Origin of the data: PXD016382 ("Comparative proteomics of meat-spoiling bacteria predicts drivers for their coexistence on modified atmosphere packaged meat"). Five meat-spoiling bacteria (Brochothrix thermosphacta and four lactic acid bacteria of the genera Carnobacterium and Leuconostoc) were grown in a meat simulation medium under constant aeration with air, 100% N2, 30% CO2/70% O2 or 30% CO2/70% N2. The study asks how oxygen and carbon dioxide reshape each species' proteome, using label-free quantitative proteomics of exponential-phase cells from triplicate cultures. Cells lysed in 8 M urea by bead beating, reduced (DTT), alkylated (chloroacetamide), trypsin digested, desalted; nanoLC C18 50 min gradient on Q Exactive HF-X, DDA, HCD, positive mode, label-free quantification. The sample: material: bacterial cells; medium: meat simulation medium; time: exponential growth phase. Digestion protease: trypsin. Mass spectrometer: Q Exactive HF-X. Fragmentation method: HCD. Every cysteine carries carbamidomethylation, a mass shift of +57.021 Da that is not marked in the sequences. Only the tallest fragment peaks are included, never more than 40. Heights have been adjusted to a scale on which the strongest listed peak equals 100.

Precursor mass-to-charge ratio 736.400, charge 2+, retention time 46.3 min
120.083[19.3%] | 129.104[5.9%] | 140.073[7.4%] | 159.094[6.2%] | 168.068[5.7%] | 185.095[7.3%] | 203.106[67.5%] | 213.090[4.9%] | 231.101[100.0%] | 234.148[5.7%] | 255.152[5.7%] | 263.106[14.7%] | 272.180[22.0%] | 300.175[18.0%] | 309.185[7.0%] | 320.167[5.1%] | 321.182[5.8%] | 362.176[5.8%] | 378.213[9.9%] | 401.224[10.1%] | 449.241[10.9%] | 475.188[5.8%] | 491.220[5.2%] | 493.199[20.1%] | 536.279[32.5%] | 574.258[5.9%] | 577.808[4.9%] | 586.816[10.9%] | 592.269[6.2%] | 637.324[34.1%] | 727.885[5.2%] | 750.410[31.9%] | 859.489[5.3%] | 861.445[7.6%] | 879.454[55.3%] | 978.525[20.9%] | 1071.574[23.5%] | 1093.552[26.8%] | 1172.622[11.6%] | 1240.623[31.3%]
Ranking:
#1 WLTPDGNWINKK (prob. 0.90)
Calculated mass: 1470.7619 Da
Matched intensity: 18%
Measured neutral mass: 1470.785 Da
Order taken from the database: W1-L2, P4-D5, G6-K12
Annotated peaks: 1071.57 [y9], 272.18 [a2], 300.18 [b2], 1172.62 [y10], 586.82 [y10 2+], 401.22 [b3], 159.09 [imm W], 129.10 [y1-H2O], 859.49 [y7], 727.89 [precursor-NH3 2+], 577.81 [y10-H2O 2+]
Likely co-fragmented peptide: TEFDVELTSAGSSK, 2+, precursor 735.86. Ions: 231.10 [b2], 234.15 [y2], 321.18 [y3], 449.24 [y5], 493.20 [b4], 536.28 [y6], 592.27 [b5], 637.32 [y7], 750.41 [y8], 879.45 [y9], 978.53 [y10], 1093.55 [y11], 1240.62 [y12]